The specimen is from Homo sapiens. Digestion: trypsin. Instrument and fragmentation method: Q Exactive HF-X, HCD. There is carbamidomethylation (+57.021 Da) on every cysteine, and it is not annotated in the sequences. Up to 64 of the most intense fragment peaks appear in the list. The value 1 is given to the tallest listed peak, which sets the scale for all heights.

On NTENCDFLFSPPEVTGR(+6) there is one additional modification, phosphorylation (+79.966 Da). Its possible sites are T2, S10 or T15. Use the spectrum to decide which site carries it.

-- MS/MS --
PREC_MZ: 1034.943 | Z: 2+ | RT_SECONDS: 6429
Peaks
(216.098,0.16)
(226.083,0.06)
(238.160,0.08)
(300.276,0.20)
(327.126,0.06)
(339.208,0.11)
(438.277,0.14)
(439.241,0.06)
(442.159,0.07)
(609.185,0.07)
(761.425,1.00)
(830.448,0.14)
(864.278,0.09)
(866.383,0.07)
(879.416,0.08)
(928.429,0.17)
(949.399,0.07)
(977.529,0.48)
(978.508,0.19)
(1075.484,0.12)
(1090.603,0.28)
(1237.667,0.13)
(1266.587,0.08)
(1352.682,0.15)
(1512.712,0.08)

It is S10, and not T15, that fits y3+ at 339.208, y4+ at 438.277 and y7+ at 761.425. There is a fit between b2+ at 216.098, y8+ at 928.429 and y9+ at 1075.484 and S10, and none between b2+ at 216.098, y8+ at 928.429 and y9+ at 1075.484 and T2. The residue carrying it is S10: NTENCDFLFS(ph)PPEVTGR(+6).

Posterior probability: 99%
Annotation: 216.098 b2+, 238.160 y2+, 327.126 b3-H2O+, 339.208 y3+, 438.277 y4+, 442.159 b4-NH3+, 761.425 y7+, 830.448 y8-H3PO4+, 864.278 b7-NH3+, 928.429 y8+, 977.529 y9-H3PO4+, 1075.484 y9+, 1090.603 y10-H3PO4+, 1237.667 y11-H3PO4+, 1352.682 y12-H3PO4+, 1512.712 y13-H3PO4+